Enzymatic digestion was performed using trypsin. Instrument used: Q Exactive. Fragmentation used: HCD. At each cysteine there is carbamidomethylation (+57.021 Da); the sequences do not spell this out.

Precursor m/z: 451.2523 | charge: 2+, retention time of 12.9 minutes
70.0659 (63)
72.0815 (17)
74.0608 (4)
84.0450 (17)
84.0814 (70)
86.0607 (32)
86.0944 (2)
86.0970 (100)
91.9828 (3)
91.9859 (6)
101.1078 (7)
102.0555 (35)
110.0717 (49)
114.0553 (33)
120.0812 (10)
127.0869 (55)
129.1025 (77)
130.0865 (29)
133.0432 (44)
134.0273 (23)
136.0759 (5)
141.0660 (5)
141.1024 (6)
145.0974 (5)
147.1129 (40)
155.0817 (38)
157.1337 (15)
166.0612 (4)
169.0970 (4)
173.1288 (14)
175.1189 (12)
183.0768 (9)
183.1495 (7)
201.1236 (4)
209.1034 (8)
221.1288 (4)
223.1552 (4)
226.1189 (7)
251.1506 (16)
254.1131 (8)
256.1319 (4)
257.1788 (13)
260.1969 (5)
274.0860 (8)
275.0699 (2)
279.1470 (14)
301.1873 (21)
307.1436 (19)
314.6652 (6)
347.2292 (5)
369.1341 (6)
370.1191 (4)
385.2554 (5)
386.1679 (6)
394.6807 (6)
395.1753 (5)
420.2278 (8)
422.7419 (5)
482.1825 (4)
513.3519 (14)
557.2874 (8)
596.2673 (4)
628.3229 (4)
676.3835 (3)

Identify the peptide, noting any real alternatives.
* GPATVESIK | 0.98

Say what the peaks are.
immonium L/I 86.0970; y1-18 129.1025; immonium K-17 84.0814; immonium P 70.0659; a2 127.0869; y1 147.1129; b2 155.0817; immonium E 102.0555; y1-17 130.0865; immonium E-18 84.0450; immonium V 72.0815; b3 226.1189; immonium K 101.1078; y8^2 422.7419; y3 347.2292; y2 260.1969; immonium T 74.0608; y6 676.3835

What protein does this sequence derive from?
Fumarate hydratase class I (DYL72_00535, A0A289GCB4), residues 421 to 429; it is shared, with other genes numbering 2.

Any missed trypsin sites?
None present.

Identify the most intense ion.
The ion immonium L/I gives the peak at m/z 86.0970; it corresponds to the immonium ion of leucine or isoleucine.

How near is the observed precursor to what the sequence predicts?
m/z calculated: 451.2531. Resulting error: -1.8 ppm.